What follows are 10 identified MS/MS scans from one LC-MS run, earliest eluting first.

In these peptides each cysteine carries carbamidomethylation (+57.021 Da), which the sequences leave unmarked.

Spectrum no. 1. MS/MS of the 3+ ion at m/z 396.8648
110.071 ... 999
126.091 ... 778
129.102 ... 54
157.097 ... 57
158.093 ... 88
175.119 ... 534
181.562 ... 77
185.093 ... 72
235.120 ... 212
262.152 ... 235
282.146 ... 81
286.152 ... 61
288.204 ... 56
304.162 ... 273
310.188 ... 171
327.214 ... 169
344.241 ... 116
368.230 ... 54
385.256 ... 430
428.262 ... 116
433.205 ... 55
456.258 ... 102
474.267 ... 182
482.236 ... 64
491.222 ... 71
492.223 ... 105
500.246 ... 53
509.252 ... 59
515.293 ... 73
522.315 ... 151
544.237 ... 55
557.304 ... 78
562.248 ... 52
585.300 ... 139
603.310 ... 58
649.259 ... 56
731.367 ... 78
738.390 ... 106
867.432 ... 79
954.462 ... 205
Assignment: HPSESEHPIR (very strong, 99%)
Calculated mass: 1187.5683 Da
Precursor error: +3.6 ppm
Share of listed intensity explained: 48%
Taxon: Saccharomyces cerevisiae
Stretches of unproven order: H1-P2, S5-E6
Annotation: [(175.119, "y1"), (288.204, "y2"), (385.256, "y3"), (522.315, "y4"), (738.390, "y6"), (867.432, "y7"), (954.462, "y8"), (235.120, "b2"), (158.093, "y1-17"), (368.230, "y3-17"), (649.259, "b6-18"), (157.097, "PS-28 internal"), (185.093, "PS internal"), (110.071, "H immonium")]

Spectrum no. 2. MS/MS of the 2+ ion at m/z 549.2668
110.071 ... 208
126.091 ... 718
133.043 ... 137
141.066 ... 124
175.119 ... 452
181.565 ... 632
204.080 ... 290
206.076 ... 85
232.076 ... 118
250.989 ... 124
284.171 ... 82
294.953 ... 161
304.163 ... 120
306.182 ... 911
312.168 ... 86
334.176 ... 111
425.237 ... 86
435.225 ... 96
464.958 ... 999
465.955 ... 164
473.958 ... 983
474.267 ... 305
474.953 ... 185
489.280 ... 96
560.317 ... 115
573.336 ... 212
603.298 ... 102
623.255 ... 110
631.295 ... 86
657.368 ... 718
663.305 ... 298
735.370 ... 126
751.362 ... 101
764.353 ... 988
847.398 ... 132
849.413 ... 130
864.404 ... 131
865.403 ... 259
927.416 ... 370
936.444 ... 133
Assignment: K[Acetyl]YTDSSAQR (very strong, 98%)
Calculated mass: 1096.5149 Da
Precursor error: +3.8 ppm
Share of listed intensity explained: 35%
Taxon: Saccharomyces cerevisiae
Stretches of unproven order: D4-Q8
Annotation: [(175.119, "y1"), (663.305, "y6"), (764.353, "y7"), (927.416, "y8"), (334.176, "b2"), (435.225, "b3"), (306.182, "a2"), (126.091, "K(ac)-17 immonium")]
Probably mixed in: IDHAGHQNDPASQVR, 3+, precursor 548.93. Ions: y4 489.280, y5 560.317, b6 631.295, y6 657.368

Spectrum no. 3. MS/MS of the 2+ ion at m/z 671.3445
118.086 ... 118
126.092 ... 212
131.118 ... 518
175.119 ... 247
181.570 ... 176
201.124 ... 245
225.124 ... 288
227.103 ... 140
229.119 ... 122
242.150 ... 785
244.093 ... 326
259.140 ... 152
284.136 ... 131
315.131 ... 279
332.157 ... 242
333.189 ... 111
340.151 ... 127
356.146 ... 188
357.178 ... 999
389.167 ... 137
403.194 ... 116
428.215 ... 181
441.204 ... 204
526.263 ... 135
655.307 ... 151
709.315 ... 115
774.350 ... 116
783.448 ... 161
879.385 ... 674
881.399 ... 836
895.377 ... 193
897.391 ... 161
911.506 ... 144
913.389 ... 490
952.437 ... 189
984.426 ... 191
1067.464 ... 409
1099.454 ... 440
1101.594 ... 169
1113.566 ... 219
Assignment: EVSDGAINK[Acetyl]NPR (strong, 90%)
Calculated mass: 1340.6684 Da
Precursor error: +4.5 ppm
Share of listed intensity explained: 12%
Taxon: Saccharomyces cerevisiae
Stretches of unproven order: E1-V2, S3-D4, G5-A6, I7-P11
Annotation: [(175.119, "y1"), (783.448, "y6"), (911.506, "y8"), (1113.566, "y10"), (229.119, "b2"), (201.124, "a2"), (126.092, "K(ac)-17 immonium")]

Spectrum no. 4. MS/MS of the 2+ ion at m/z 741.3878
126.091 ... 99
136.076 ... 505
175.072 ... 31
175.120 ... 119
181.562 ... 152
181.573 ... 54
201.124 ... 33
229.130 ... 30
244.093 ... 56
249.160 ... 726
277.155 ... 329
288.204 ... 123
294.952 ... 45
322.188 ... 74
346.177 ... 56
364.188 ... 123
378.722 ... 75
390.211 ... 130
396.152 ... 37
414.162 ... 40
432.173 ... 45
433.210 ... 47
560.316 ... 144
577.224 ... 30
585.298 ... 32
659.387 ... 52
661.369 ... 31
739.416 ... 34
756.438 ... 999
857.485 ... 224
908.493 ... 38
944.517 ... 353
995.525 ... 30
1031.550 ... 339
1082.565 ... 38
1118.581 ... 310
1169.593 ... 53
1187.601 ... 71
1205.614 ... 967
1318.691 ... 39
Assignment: YLSSSSTPVK[Acetyl]SQR (very strong, 99%)
Calculated mass: 1480.7522 Da
Precursor error: +6.0 ppm
Share of listed intensity explained: 86%
Taxon: Saccharomyces cerevisiae
Stretches of unproven order: S11-Q12
Annotation: [(175.120, "y1"), (390.211, "y3"), (560.316, "y4"), (659.387, "y5"), (756.438, "y6"), (378.722, "y6^2+"), (857.485, "y7"), (944.517, "y8"), (1031.550, "y9"), (1118.581, "y10"), (1205.614, "y11"), (1318.691, "y12"), (277.155, "b2"), (364.188, "b3"), (739.416, "y6-17"), (1187.601, "y11-18"), (346.177, "b3-18"), (433.210, "b4-18"), (249.160, "a2"), (175.072, "SS internal"), (201.124, "LS internal"), (126.091, "K(ac)-17 immonium"), (136.076, "Y immonium")]

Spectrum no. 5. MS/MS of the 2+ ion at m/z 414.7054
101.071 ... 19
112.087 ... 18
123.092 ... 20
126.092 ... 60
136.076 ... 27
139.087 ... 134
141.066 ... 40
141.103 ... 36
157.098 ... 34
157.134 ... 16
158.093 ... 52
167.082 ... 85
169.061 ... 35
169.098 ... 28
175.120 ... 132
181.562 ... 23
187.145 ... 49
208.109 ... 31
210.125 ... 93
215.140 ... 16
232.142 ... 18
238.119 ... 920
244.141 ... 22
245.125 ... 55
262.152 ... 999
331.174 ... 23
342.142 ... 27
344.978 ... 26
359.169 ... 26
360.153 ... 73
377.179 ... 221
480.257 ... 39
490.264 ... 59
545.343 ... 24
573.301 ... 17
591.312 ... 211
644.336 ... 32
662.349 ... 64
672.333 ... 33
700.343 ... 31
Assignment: GAGYTFGR (strong, 90%)
Calculated mass: 827.3926 Da
Precursor error: +4.4 ppm
Share of listed intensity explained: 9%
Taxon: Saccharomyces cerevisiae
Stretches of unproven order: G1-A2, G3-Y4, T5-F6
Annotation: [(175.120, "y1"), (232.142, "y2"), (480.257, "y4"), (700.343, "y6"), (101.071, "a2"), (158.093, "a3"), (112.087, "R-17 immonium"), (136.076, "Y immonium")]

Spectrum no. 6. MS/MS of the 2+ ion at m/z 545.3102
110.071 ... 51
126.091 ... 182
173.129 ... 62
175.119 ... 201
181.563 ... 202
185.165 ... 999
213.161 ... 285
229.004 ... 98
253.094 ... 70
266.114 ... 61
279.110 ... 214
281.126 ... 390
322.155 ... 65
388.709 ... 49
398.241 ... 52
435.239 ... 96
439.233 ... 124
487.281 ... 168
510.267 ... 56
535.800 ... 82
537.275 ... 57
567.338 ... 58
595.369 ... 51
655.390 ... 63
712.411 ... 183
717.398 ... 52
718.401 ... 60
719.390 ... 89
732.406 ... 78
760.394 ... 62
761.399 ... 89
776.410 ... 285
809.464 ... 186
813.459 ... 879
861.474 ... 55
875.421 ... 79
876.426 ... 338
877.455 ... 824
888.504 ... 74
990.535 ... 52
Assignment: VITGNK[Acetyl]IM[Oxidation]R (very strong, 99%)
Calculated mass: 1088.6012 Da
Precursor error: +4.2 ppm
Share of listed intensity explained: 62%
Taxon: Saccharomyces cerevisiae
Stretches of unproven order: N5-K6
Annotation: [(175.119, "y1"), (322.155, "y2"), (435.239, "y3"), (719.390, "y5"), (776.410, "y6"), (388.709, "y6^2+"), (877.455, "y7"), (439.233, "y7^2+"), (990.535, "y8"), (213.161, "b2"), (655.390, "y5-64"), (712.411, "y6-64"), (813.459, "y7-64"), (185.165, "a2"), (398.241, "NK[Acetyl]I internal"), (126.091, "K(ac)-17 immonium")]

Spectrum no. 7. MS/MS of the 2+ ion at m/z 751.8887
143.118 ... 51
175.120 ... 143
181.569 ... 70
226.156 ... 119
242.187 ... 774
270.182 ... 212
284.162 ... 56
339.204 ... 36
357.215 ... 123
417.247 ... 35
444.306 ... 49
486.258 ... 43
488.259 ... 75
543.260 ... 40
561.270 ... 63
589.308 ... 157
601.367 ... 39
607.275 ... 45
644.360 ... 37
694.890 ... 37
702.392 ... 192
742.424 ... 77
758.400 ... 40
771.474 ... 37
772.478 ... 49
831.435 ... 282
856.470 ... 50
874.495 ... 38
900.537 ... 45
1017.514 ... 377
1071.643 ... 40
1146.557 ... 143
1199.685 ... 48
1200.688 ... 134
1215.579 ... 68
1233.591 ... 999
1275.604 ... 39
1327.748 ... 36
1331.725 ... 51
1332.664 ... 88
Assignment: K[Acetyl]VSEWELTNQAR (very strong, 99%)
Calculated mass: 1501.7525 Da
Precursor error: +6.9 ppm
Share of listed intensity explained: 75%
Taxon: Saccharomyces cerevisiae
Stretches of unproven order: N9-A11
Annotation: [(175.120, "y1"), (488.259, "y4"), (589.308, "y5"), (702.392, "y6"), (831.435, "y7"), (1017.514, "y8"), (1146.557, "y9"), (1233.591, "y10"), (1332.664, "y11"), (270.182, "b2"), (357.215, "b3"), (486.258, "b4"), (1215.579, "y10-18"), (339.204, "b3-18"), (143.118, "a1"), (242.187, "a2")]

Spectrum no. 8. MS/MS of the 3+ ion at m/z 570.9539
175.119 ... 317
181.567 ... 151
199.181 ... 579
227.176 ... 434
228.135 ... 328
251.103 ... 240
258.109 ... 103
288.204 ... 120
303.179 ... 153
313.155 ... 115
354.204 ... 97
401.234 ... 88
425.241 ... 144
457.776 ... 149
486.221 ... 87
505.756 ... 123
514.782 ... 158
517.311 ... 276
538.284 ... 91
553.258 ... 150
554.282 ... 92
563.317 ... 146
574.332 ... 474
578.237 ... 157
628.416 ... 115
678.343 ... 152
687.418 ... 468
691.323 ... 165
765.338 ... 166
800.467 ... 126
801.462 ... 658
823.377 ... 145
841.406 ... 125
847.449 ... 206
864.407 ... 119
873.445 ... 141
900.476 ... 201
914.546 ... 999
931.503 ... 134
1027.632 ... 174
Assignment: K[Acetyl]HNMPDVCISQLAR (strong, 90%)
Calculated mass: 1709.8341 Da
Precursor error: +3.3 ppm
Share of listed intensity explained: 21%
Taxon: Saccharomyces cerevisiae
Stretches of unproven order: K1-M4, P5-D6, S10-A13
Annotation: [(175.119, "y1"), (574.332, "y5"), (687.418, "y6"), (847.449, "y7"), (553.258, "b4"), (765.338, "b6"), (864.407, "b7")]

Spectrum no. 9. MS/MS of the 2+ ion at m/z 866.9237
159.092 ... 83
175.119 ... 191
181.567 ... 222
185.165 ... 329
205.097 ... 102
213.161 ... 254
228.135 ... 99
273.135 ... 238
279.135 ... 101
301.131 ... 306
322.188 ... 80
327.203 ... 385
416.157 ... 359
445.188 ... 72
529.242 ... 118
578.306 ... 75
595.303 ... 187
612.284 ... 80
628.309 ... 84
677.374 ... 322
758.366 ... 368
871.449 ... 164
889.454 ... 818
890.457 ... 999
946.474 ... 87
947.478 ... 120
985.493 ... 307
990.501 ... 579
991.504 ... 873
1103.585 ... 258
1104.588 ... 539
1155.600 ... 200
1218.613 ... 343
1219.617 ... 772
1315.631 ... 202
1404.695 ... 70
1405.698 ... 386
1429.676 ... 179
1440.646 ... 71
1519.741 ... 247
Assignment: FGVNCK[Acetyl]NIYCLFR (very strong, 99%)
Calculated mass: 1731.8225 Da
Precursor error: +6.0 ppm
Share of listed intensity explained: 18%
Taxon: Saccharomyces cerevisiae
Stretches of unproven order: F1-G2, C10-L11
Annotation: [(175.119, "y1"), (322.188, "y2"), (595.303, "y4"), (758.366, "y5"), (871.449, "y6"), (985.493, "y7"), (1155.600, "y8"), (578.306, "y8^2+"), (1315.631, "y9"), (1429.676, "y10"), (205.097, "b2")]

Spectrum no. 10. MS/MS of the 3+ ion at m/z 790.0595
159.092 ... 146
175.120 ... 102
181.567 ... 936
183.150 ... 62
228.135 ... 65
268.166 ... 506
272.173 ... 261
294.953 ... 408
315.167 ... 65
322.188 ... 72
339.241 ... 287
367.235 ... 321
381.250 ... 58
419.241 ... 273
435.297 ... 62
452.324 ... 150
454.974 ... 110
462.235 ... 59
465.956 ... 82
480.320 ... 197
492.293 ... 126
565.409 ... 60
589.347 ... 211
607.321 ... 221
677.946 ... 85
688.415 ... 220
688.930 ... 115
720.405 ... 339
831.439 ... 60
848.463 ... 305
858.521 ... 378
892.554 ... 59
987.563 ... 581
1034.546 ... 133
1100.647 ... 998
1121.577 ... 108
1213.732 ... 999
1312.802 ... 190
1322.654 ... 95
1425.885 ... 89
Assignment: INSFLDDLQSNSWQLDK[Acetyl]FR (very strong, 99%)
Calculated mass: 2367.1495 Da
Precursor error: +3.0 ppm
Share of listed intensity explained: 20%
Taxon: Saccharomyces cerevisiae
Stretches of unproven order: I1-N2, L5-Q9, S10-N11
Annotation: [(175.120, "y1"), (322.188, "y2"), (492.293, "y3"), (607.321, "y4"), (720.405, "y5"), (848.463, "y6"), (1034.546, "y7"), (1121.577, "y8"), (1322.654, "y10"), (228.135, "b2"), (315.167, "b3"), (462.235, "b4"), (831.439, "y6-17"), (159.092, "W immonium")]

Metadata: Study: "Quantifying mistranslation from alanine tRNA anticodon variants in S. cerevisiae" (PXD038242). organism=Saccharomyces cerevisiae. The study measures how much alanine is wrongly incorporated into yeast proteins when cells express one of 57 alanine tRNAs with altered anticodons. Each strain carries a single-copy plasmid with one tRNA variant under doxycycline induction, and the proteome is analysed by LC-MS/MS to detect substitutions of the codon-specified amino acid by alanine. Bead-beating lysis, reduction/alkylation, LysC digestion (or Sulfo-NHS acetylation plus trypsin for Lys variants), C18 stage-tip desalting; C18 nanoLC 95-min gradient, Orbitrap Eclipse data-dependent HCD MS/MS. Conditions of this sample: material: cells; medium: medium lacking leucine and uracil. The proteins had been digested by trypsin. Data were collected with HCD fragmentation on Orbitrap Eclipse.